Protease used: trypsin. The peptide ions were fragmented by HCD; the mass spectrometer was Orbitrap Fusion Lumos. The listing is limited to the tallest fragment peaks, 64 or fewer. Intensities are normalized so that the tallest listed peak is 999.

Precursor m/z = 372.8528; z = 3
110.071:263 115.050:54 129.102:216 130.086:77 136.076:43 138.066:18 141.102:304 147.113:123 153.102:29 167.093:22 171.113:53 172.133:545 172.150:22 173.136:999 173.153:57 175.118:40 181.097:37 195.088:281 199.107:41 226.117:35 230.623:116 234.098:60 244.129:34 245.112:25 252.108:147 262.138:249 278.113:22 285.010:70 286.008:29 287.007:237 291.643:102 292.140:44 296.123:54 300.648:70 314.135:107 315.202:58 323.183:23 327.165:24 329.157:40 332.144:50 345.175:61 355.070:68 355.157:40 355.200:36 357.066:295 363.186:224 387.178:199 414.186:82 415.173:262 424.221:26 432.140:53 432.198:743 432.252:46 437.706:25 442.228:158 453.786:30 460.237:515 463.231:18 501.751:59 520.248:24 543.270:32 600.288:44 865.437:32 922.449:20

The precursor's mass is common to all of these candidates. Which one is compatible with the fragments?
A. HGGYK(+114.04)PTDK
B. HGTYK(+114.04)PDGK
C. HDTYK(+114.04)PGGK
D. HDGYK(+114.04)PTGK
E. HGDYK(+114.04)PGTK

Option A. Matched b and y ion counts: 11 for A, 3 for B, 1 for C, 1 for D and 3 for E.

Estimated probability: 0.99
Identified fragments: H immonium (110.07), y(1)-H2O (129.10), y(1)-NH3 (130.09), Y immonium (136.08), y(1) (147.11), a(2) (167.09), b(2) (195.09), y(4)++ (230.62), b(3)-H2O (234.10), y(2)-H2O (244.13), y(2)-NH3 (245.11), b(3) (252.11), y(2) (262.14), GGY internal (278.11), PTD-H2O internal (296.12), PTD internal (314.14), y(8)+++ (327.17), b(5)++ (329.16), y(3)-H2O (345.18), y(3) (363.19), a(4) (387.18), b(4) (415.17), y(6)-H2O++ (424.22), y(4)-H2O (442.23), y(4) (460.24), GYK(+114.04) internal (463.23), GGYK(+114.04) internal (520.25), y(6) (865.44), y(7) (922.45)